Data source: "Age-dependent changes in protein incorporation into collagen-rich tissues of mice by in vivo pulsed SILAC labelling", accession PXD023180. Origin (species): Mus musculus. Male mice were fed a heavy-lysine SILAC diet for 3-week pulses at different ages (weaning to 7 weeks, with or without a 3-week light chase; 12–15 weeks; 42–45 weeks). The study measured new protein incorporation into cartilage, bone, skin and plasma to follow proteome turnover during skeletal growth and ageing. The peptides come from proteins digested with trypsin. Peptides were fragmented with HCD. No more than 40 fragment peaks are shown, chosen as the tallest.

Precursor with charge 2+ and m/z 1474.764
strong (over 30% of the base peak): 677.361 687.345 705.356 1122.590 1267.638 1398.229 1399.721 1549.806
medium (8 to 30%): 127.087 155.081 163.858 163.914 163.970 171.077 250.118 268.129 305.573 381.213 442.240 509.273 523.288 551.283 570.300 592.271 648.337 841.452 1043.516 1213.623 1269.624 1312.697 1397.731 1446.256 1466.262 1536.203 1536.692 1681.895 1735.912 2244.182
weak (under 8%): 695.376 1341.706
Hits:
1. GPP[Oxidation]GPP[Oxidation]GIP[Oxidation]GPAGISVPGKP[Oxidation]GQQGLTGAP[Oxidation]GPR | speculative
Precursor neutral mass: 2947.513 Da
Fragment assignments: [(705.356, "b8"), (1549.806, "y16"), (1267.638, "y13"), (1122.590, "y24^2"), (677.361, "a8"), (1399.721, "b16"), (687.345, "b8-18"), (1398.229, "y30^2+i"), (442.240, "y4"), (2244.182, "y24"), (1312.697, "y28^2"), (127.087, "a2"), (592.271, "b7"), (1735.912, "y18"), (1397.731, "y30^2"), (250.118, "b3-18"), (1213.623, "b14"), (1466.262, "precursor-17^2"), (155.081, "b2"), (509.273, "int(P[Oxidation]GPAGI)"), (1681.895, "b19"), (268.129, "b3"), (171.077, "int(P[Oxidation]G)"), (841.452, "y9"), (551.283, "int(P[Oxidation]GPP[Oxidation]GI)"), (1043.516, "b12"), (1446.256, "y31^2"), (570.300, "y6"), (381.213, "int(PP[Oxidation]GI)")]